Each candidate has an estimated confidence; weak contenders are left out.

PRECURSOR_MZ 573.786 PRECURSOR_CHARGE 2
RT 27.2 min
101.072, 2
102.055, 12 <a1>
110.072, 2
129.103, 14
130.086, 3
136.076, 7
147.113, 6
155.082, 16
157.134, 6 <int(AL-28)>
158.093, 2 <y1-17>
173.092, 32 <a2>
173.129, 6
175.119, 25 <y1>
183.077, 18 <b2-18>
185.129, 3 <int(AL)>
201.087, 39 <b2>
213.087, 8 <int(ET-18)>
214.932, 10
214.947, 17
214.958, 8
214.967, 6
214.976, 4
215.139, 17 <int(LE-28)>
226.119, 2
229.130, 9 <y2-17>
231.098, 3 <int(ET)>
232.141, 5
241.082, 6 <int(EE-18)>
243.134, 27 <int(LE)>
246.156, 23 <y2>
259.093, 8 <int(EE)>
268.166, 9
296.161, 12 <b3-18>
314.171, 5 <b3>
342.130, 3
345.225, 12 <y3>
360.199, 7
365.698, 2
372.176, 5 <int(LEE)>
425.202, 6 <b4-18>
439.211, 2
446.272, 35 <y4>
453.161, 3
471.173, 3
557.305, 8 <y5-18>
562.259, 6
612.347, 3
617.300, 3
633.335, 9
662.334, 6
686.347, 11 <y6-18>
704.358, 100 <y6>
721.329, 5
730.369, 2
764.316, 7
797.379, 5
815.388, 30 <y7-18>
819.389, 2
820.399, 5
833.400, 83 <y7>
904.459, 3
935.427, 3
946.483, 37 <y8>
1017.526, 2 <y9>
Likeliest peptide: EALEEETVAR
Match probability: 0.99
PTMs: none
Formula: C47H79N13O20
Explained intensity: 75%
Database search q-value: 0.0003
From protein: Rab GTPase-binding effector protein 2 (RABEP2, Q9H5N1)
Residues: 451-460
Species: Homo sapiens

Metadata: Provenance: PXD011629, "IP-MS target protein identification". Monoclonal antibodies were used to immunoprecipitate their target proteins from cell culture extracts, maize or zebrafish tissue lysates. The specific bands, identified by comparison with a negative antibody control on SDS-PAGE and Western blot, were excised and analysed by LC-MS/MS to identify the antigen. Conditions of this sample: material: SDS-PAGE gel band of immunoprecipitate; treatment: immunoprecipitation with monoclonal antibody; extract: antibody pull-down, in-gel digest. The proteins were cleaved with trypsin. The method of fragmentation was HCD.